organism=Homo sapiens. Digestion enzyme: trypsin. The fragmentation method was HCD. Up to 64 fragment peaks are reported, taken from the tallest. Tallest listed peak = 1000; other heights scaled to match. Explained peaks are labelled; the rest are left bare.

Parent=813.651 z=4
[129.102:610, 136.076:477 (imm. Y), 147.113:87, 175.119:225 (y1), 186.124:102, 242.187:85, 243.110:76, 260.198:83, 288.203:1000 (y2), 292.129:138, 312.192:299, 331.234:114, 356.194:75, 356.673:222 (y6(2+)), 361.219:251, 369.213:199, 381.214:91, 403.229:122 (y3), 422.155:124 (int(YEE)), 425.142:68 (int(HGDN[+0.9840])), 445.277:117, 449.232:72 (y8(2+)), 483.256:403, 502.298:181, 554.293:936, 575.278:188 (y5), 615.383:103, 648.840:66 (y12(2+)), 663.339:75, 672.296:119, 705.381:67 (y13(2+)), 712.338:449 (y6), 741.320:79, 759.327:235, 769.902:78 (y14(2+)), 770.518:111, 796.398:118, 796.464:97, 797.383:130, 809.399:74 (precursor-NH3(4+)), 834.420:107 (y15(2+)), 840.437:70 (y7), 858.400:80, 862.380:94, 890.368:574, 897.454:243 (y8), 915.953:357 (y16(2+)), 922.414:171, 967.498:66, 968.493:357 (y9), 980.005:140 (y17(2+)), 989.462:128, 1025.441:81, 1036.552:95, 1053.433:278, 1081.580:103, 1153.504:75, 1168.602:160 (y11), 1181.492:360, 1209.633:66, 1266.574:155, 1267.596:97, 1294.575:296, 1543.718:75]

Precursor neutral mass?
Using (m/z − 1.00728) × 4, the mass is 3250.575 Da.

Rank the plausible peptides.
1. SRAEAEAWYQTKYEELQVTAGKHGDN[+0.9840]LR (confident)

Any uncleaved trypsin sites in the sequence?
3, C-terminal to R2, K12 and K22.

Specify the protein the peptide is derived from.
Keratin, type II cytoskeletal 79 (KRT79, Q5XKE5), residues 329 to 356.

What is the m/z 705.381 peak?
Identity of m/z 705.381: y13(2+) - the last 13 residues (LQVTAGKHGDNLR), charge 2+.